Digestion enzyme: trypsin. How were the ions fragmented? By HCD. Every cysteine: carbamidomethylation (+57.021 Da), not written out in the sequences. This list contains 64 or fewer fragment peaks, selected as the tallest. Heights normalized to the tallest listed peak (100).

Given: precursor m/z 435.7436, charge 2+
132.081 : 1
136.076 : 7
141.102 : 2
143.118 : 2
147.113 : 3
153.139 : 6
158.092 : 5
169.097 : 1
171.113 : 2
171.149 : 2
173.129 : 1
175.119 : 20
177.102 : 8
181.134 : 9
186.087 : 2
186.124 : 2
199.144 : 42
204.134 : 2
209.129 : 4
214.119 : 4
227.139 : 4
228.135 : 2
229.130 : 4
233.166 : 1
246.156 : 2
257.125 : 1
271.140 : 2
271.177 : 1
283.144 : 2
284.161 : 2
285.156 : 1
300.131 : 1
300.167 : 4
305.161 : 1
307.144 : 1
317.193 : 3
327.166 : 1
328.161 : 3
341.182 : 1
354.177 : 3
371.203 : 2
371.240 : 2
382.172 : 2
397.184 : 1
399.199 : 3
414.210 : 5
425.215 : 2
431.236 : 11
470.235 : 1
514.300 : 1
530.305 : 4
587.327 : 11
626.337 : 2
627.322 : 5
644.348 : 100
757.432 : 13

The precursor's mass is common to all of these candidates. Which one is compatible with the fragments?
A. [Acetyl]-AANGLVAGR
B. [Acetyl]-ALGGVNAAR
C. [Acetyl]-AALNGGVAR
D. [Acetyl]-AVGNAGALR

B, namely [Acetyl]-ALGGVNAAR. Matching b and y ions: 2 for A, 11 for B, 3 for C and 2 for D.

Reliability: 99%
Assignments: 143.118 internal LG-CO, 158.092 y1-NH3, 171.113 internal LG, 175.119 y1, 186.087 internal NA, 186.124 internal VN-CO, 199.144 a2, 209.129 b2-H2O, 214.119 internal VN, 227.139 b2, 228.135 internal LGG, 229.130 y2-NH3, 246.156 y2, 257.125 internal NAA, 271.140 internal GVN, 284.161 b3, 285.156 internal VNA, 300.167 y3-NH3, 317.193 y3, 328.161 internal GGVN, 341.182 b4, 414.210 y4-NH3, 431.236 y4, 530.305 y5, 587.327 y6, 627.322 y7-NH3, 644.348 y7, 757.432 y8